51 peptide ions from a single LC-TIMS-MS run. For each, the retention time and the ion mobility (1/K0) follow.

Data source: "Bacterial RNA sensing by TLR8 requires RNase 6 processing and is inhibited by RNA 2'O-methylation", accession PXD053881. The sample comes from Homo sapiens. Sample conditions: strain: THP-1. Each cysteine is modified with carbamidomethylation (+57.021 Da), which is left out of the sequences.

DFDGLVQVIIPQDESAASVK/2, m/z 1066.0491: 86.2 min, 1/K0 1.183
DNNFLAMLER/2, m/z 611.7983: 82.0 min, 1/K0 0.894
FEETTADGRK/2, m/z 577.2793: 6.3 min, 1/K0 0.900
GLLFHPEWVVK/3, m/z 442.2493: 69.8 min, 1/K0 0.793
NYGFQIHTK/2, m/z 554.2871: 22.8 min, 1/K0 0.891
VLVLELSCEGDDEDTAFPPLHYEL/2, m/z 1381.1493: 89.7 min, 1/K0 1.367
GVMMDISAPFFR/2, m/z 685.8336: 83.7 min, 1/K0 0.977
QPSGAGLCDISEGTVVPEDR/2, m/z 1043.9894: 55.5 min, 1/K0 1.146
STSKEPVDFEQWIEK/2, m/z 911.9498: 66.0 min, 1/K0 1.095
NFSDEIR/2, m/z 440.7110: 22.2 min, 1/K0 0.801
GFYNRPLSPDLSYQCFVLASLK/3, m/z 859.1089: 84.3 min, 1/K0 0.966
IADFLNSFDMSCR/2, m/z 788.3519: 78.4 min, 1/K0 1.041
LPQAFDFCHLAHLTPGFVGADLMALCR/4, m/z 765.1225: 89.9 min, 1/K0 0.862
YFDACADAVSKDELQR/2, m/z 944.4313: 42.8 min, 1/K0 1.133
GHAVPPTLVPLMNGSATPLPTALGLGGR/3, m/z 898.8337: 85.2 min, 1/K0 0.990
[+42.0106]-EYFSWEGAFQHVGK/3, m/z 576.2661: 79.0 min, 1/K0 0.855
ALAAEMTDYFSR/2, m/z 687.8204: 66.4 min, 1/K0 0.971
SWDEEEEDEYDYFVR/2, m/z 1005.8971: 72.4 min, 1/K0 1.114
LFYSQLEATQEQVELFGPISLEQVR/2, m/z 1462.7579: 90.1 min, 1/K0 1.404
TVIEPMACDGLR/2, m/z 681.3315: 46.3 min, 1/K0 0.955
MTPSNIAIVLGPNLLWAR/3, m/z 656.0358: 90.2 min, 1/K0 0.948
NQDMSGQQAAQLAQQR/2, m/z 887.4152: 27.5 min, 1/K0 1.067
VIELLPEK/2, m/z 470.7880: 47.8 min, 1/K0 0.788
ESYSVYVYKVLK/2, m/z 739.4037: 60.7 min, 1/K0 1.019
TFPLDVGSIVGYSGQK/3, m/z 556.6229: 80.6 min, 1/K0 0.872
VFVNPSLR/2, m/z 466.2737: 34.1 min, 1/K0 0.812
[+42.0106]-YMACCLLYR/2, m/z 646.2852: 74.7 min, 1/K0 0.941
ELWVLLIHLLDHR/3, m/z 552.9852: 92.1 min, 1/K0 0.808
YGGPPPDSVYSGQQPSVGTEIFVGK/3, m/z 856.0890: 70.6 min, 1/K0 0.932
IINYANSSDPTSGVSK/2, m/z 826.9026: 30.5 min, 1/K0 1.032
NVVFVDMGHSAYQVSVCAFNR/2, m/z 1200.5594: 76.0 min, 1/K0 1.313
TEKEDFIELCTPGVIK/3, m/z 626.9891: 64.4 min, 1/K0 0.883
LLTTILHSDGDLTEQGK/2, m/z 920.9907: 54.5 min, 1/K0 1.153
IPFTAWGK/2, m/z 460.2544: 52.9 min, 1/K0 0.799
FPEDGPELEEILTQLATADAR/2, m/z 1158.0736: 93.6 min, 1/K0 1.252
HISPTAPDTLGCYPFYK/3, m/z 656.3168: 60.0 min, 1/K0 0.888
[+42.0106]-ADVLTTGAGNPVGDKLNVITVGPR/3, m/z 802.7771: 74.3 min, 1/K0 1.049
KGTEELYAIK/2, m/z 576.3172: 20.6 min, 1/K0 0.910
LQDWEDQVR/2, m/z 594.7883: 35.5 min, 1/K0 0.894
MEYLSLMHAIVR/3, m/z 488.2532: 74.9 min, 1/K0 0.793
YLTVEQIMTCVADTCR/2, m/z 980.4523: 87.1 min, 1/K0 1.153
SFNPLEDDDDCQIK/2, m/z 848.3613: 53.6 min, 1/K0 1.052
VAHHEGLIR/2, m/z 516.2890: 5.9 min, 1/K0 0.856
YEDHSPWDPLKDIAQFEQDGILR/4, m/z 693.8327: 88.1 min, 1/K0 0.830
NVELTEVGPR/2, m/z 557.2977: 33.0 min, 1/K0 0.857
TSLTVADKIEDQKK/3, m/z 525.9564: 19.9 min, 1/K0 0.801
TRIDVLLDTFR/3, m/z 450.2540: 72.0 min, 1/K0 0.756
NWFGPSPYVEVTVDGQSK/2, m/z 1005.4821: 75.2 min, 1/K0 1.162
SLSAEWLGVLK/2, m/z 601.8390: 78.1 min, 1/K0 0.899
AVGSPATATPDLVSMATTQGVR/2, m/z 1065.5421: 68.8 min, 1/K0 1.284
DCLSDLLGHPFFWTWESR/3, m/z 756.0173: 93.5 min, 1/K0 0.878